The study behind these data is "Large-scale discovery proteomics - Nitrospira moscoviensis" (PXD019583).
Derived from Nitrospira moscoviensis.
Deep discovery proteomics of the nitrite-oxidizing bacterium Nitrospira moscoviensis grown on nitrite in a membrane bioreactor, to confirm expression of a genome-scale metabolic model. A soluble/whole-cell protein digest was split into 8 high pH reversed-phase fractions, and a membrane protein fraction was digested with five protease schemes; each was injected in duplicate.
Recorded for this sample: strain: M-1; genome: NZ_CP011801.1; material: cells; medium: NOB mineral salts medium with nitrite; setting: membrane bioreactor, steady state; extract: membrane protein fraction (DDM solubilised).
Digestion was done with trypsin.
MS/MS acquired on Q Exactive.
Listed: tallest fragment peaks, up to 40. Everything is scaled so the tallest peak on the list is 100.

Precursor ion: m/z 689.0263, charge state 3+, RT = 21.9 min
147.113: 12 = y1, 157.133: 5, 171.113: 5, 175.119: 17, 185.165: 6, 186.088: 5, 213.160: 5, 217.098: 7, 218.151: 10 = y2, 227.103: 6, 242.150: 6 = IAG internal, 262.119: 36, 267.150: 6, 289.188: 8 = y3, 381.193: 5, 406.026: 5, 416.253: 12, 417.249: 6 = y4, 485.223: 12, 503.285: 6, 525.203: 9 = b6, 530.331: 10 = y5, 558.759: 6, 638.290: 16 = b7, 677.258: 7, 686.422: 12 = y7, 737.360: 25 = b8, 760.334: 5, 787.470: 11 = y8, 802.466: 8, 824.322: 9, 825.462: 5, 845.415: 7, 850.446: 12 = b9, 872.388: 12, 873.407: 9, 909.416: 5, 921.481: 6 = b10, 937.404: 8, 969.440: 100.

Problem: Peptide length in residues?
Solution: 22 residues long.

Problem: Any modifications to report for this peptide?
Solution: Modifications to report: none.

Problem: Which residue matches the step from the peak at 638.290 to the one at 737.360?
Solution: The spacing of 99.070 matches valine (V), whose residue mass is 99.068.

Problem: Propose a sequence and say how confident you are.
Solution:
- SGGDHALVIAGDGQTGVLQAAK (almost certain, 99%)

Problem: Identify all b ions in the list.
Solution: b6, b7, b8, b9 and b10.

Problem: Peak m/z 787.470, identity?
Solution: m/z 787.470 represents y8, namely the last 8 residues (TGVLQAAK), charge 1+.